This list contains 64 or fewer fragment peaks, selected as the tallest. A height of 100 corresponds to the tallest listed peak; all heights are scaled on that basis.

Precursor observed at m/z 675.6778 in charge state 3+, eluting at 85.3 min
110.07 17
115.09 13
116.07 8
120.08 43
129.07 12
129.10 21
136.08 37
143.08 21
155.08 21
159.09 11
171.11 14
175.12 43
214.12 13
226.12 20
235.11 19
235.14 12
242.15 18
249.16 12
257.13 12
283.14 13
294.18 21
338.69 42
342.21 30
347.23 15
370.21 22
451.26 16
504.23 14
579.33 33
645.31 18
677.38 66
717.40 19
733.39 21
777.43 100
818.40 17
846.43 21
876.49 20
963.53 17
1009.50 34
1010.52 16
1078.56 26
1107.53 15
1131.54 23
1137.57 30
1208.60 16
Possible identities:
1. AGAGLAYLETDSVTPQLYR (confidence 90%)
Modified residues: none | Molecular formula: C90H141N23O30 | Monoisotopic mass: 2024.0215 Da | Mass error: -4.9 ppm | Cleavages seen: 13 of 18 | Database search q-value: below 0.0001
Annotated peaks: b2 129.07, imm. Y 136.08, internal GL 171.11, y1 175.12, internal PQ 226.12, internal AY 235.11, internal QL 242.15, b4 257.13, y5 2+ 338.69, a5 342.21, b5 370.21, y3 451.26, y4 579.33, b8 717.40, y6 777.43, b9 846.43, y7 876.49, y8 963.53, y9 1078.56, b12-H2O 1131.54

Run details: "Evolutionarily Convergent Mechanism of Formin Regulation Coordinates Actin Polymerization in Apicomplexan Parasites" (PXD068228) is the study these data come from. Sample organism: Toxoplasma gondii ME49. Sample conditions: strain: ME49; extract: in-gel tryptic digest. The protease used was trypsin. Acquisition was done on Orbitrap Eclipse.